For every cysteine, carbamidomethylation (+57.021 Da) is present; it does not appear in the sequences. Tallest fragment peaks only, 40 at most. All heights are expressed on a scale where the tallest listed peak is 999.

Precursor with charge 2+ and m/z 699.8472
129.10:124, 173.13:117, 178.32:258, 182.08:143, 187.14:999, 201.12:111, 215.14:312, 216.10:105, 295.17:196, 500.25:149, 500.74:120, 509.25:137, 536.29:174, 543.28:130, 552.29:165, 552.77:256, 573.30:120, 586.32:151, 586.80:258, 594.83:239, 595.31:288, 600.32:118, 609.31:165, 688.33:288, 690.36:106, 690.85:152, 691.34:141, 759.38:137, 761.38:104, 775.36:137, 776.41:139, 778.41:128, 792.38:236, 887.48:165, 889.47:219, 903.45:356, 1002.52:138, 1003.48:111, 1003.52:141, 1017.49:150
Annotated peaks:
182.08: y1 +Y
295.17: y2 +L
215.14: b2 +TI
573.30: b5 +SRD
688.33: b6 +D
775.36: b7 +S
903.45: b8 +K
1017.49: b9 +N
509.25: b9++
552.77: b10++ +S
609.31: b11++ +L
500.25: b9-H2O++
500.74: b9-NH3++
187.14: a2
691.34: precursor-NH3++
173.13: int IS-CO
201.12: int IS
Best candidate: TISRDDSKNSLY - high
Elemental formula: C58H95N17O23 | Monoisotopic mass: 1397.6787 Da | Error: +0.8 ppm | Explained intensity: 51% | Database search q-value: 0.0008 | Species: Homo sapiens

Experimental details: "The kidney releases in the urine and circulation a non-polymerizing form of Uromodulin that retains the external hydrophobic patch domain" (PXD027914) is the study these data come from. The sample material stems from Homo sapiens. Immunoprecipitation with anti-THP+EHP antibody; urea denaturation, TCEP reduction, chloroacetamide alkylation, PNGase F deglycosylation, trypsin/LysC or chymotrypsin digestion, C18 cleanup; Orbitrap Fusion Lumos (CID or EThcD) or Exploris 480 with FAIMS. Digestion: chymotrypsin. Precursors were fragmented using HCD.